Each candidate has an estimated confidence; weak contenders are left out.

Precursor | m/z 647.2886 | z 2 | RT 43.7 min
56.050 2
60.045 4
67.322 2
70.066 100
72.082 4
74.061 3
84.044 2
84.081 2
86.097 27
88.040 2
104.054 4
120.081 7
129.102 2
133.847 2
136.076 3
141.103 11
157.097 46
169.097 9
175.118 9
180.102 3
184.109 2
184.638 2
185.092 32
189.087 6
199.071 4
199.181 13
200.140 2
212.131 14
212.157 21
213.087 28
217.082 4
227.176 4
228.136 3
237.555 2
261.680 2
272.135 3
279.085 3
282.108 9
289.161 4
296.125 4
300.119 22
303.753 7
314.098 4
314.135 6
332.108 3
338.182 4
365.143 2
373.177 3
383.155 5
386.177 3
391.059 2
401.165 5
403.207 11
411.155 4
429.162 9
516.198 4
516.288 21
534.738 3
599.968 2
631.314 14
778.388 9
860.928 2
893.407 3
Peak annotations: 175.12 (y1 +R), 289.16 (y2 +N), 403.21 (y3 +N), 516.29 (y4 +I), 631.31 (y5 +D), 778.39 (y6 +F), 893.41 (y7 +D), 185.09 (b2 +SP), 300.12 (b3 +D), 401.17 (b4 +T), 516.20 (b5 +D), 272.14 (y2-17), 386.18 (y3-17), 282.11 (b3-18), 383.16 (b4-18), 60.05 (a1), 157.10 (a2), 189.09 (int. DT-28), 199.07 (int. DT-18), 200.14 (int. IN-28), 213.09 (int. PD), 217.08 (int. DT), 228.14 (int. IN), 296.13 (int. PDT-18), 314.10 (int. DTD-18), 314.14 (int. PDT), 332.11 (int. DTD), 429.16 (int. PDTD), 70.07 (immonium P), 74.06 (immonium T), 86.10 (immonium L/I), 88.04 (immonium D), 120.08 (immonium F)
Best hit: SPDTDFDINNR - 99%
Mods: none
Precursor error: -0.5 ppm
Intensity explained: 75%
Bonds covered: 9 of 10
Protein match: Abortive phage infection protein C-terminal domain-containing protein (R53137_KAKDMLNK_01140, A0ABM9MXQ5)

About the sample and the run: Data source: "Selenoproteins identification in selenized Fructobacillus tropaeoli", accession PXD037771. Organism: Fructobacillus tropaeoli. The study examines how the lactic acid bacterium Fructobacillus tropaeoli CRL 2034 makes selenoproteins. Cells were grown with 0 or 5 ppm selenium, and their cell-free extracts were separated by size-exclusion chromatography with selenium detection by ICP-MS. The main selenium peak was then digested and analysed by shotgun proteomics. Recorded for this sample: strain: CRL 2034; material: cell-free extract; medium: MRSf; time: 24 h growth; extract: size-exclusion chromatography selenium peak fraction, trypsin digest. Peptides were produced with trypsin as the protease. Note that the data were acquired on Q Exactive HF with HCD fragmentation.